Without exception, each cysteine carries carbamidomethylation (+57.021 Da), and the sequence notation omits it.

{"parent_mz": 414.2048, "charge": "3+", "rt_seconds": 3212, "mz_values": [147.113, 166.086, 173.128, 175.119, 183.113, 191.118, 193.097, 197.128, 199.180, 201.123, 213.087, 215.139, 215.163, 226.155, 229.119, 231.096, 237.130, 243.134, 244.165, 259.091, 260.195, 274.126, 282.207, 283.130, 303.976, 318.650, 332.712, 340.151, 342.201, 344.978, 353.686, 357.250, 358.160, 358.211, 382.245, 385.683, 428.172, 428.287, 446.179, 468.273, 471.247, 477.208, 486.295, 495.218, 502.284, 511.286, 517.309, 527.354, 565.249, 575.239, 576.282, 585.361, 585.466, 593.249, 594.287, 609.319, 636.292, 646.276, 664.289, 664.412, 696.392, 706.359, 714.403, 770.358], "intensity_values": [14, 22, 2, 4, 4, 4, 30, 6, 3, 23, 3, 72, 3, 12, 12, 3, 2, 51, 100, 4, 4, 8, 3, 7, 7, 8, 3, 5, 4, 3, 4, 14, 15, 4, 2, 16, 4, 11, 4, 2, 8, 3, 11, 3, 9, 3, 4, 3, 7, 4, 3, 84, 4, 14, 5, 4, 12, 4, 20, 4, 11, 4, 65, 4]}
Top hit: DLELPDVHM(ox)R
Chance of being right: 0.90
Close rivals: -
Modifications: oxidation on M9
Precursor mass error: +0.6 ppm
Backbone bonds with an ion: 4 of 9
Protein: Polyhomeotic homolog 2 (PHC2, E1BFG7)
Residues: 787-796
Species: Bos taurus
Neutral mass: 1239.593 Da
Peaks accounted for:
- 175.119: y1 +R
- 770.358: y6
- 385.683: y6^2+
- 229.119: b2 +DL
- 358.160: b3 +E
- 471.247: b4 +L
- 706.359: y6-64
- 353.686: y6-64^2+
- 340.151: b3-18
- 201.123: a2
Probable co-eluting peptide: IEVEIPK [z=2] - y1 147.113, b2 243.134, y2 244.165, b3 342.201, y3 357.250, y4 486.295, y5 585.361, y6 714.403

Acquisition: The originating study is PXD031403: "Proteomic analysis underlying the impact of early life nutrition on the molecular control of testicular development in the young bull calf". Organism: Bos taurus. The digest was prepared with trypsin. The instrument in this experiment was Q Exactive; ions were fragmented by HCD.